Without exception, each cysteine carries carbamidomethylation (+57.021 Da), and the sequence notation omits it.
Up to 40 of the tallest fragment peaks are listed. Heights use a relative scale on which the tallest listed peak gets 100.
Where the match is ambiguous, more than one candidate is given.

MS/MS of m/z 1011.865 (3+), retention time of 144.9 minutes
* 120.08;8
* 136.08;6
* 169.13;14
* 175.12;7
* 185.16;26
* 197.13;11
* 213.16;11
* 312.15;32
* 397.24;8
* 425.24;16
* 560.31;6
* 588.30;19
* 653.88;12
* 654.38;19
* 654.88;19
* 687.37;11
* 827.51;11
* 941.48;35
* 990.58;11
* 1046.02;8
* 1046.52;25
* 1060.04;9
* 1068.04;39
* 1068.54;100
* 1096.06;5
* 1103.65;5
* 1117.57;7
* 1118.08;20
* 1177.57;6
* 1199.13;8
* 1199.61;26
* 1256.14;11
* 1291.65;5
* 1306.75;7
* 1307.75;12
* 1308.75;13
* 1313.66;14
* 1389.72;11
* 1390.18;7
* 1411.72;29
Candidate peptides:
1. IVPVDIYVPGCPPTAEALLYGILQLQR with a calcium ion in place of two protons (+37.947 Da); the site is not settled | toss-up
Neutral mass: 3032.573 Da
Fragment annotation:
m/z 136.08: imm Y
m/z 175.12: y1
m/z 185.16: a2
m/z 213.16: b2
m/z 312.15: internal PVD
m/z 425.24: internal PVDI
m/z 588.30: internal PVDIY
m/z 687.37: internal PVDIYV
m/z 827.51: y7
m/z 990.58: y8
m/z 1068.04: y19++
m/z 1103.65: y9
m/z 1117.57: y20++
m/z 1389.72: b13-H2O

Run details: Sample species: Mus musculus. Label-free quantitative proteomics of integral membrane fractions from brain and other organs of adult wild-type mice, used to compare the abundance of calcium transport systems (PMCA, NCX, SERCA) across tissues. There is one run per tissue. Sample details: genotype: wild type; material: heart; extract: integral membrane fraction (carbonate-extracted); time: adult. Proteolytic enzyme: trypsin.